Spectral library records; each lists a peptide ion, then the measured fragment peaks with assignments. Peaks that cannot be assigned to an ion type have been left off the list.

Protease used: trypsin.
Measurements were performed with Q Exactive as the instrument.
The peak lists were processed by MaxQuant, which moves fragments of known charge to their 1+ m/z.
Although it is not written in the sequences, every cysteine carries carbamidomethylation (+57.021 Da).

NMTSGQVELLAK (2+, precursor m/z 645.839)
101.071:1562 "imm. Q"
104.053:2127 "imm. M"
129.102:10000 "y(1)-H2O"
130.086:3015 "y(1)-NH3"
147.112:4108 "y(1)"
161.091:819 "int(TS-CO)"
171.076:1361 "int(TS-H2O)"
186.087:668 "int(GQ)"
189.086:1200 "int(TS)"
200.138:1048 "y(2)-H2O"
201.122:892 "y(2)-NH3"
218.095:9151 "a(2)"
218.149:3705 "y(2)"
229.063:2582 "b(2)-NH3"
229.118:641 "int(VE)"
233.093:1155 "int(MT)"
246.089:6006 "b(2)"
329.125:1225 "b(3)-H2O"
330.111:843 "b(3)-NH3"
331.233:1954 "y(3)"
342.202:670 "int(VEL)"
347.138:1358 "b(3)"
444.315:1831 "y(4)"
573.356:2224 "y(5)"
672.421:1416 "y(6)"
857.502:2434 "y(8)"
944.540:4704 "y(9)"
1045.586:5414 "y(10)"
Estimated confidence: almost certain, 99%

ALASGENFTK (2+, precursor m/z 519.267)
129.102:367 "y(1)-H2O"
130.086:147 "y(1)-NH3"
131.082:305 "int(AS-CO)"
147.112:434 "y(1)"
157.133:10000 "a(2)"
159.076:325 "int(AS)"
185.128:5210 "b(2)"
187.071:209 "int(GE)"
230.149:124 "y(2)-H2O"
248.159:634 "y(2)"
256.166:317 "b(3)"
301.114:396 "int(GEN)"
388.147:170 "int(SGEN)"
395.229:373 "y(3)"
509.268:694 "y(4)"
695.334:1613 "y(6)"
782.363:1921 "y(7)"
835.392:416 "y(8)-H2O"
836.383:174 "y(8)-NH3"
853.402:3774 "y(8)"
Estimated confidence: almost certain, 99%

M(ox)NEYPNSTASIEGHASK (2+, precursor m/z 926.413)
110.071:362 "imm. H"
129.101:181 "y(1)-H2O"
136.075:768 "imm. Y"
147.112:263 "y(1)"
195.087:290 "int(GH)"
198.086:1453 "b(2)-CH4SO"
209.103:271 "int(HA)"
212.102:616 "int(PN)"
234.144:351 "y(2)"
244.073:420 "b(2)-H2O"
245.057:1678 "b(2)-NH3"
262.084:9209 "b(2)"
266.122:241 "int(GHA)"
293.112:307 "int(EY)"
299.133:381 "int(PNS)"
305.180:696 "y(3)"
324.129:266 "int(EGH)"
327.128:2079 "b(3)-CH4SO"
353.154:146 "int(GHAS)"
363.131:153 "a(3)"
373.115:575 "b(3)-H2O"
374.100:775 "b(3)-NH3"
391.126:10000 "b(3)"
407.153:485 "int(NEY)"
442.238:243 "y(4)"
490.188:569 "b(4)-CH4SO"
499.260:1332 "y(5)"
526.196:643 "a(4)"
537.159:232 "b(4)-NH3"
554.186:1255 "b(4)"
610.291:313 "y(6)-H2O"
628.301:1194 "y(6)"
649.820:587 "y(13)^2"
741.379:405 "y(7)"
828.418:829 "y(8)"
899.449:532 "y(9)"
1000.499:339 "y(10)"
1298.626:5605 "y(13)"
1461.688:615 "y(14)"
Estimated confidence: almost certain, 99%

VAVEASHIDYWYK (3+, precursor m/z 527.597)
102.055:1631 "imm. E"
110.071:3909 "imm. H"
129.102:5503 "y(1)-H2O"
130.086:3308 "y(1)-NH3"
136.075:7295 "imm. Y"
143.117:10000 "a(2)"
147.112:4429 "y(1)"
159.091:4026 "imm. W"
171.112:7422 "b(2)"
201.086:408 "int(EA)"
201.123:3179 "int(VE-CO)"
225.097:984 "int(SH)"
229.117:1608 "int(VE)"
300.154:901 "int(AVE)"
310.175:2598 "y(2)"
350.146:476 "int(YW)"
366.176:434 "int(HID)"
496.251:616 "y(3)"
547.253:422 "y(8)-H2O^2"
591.776:523 "y(9)^2"
656.310:657 "y(10)^2"
659.313:1329 "y(4)"
774.343:988 "y(5)"
887.417:2096 "y(6)"
1024.481:2230 "y(7)"
1111.512:1301 "y(8)"
1293.581:1298 "y(10)-H2O"
Estimated confidence: almost certain, 99%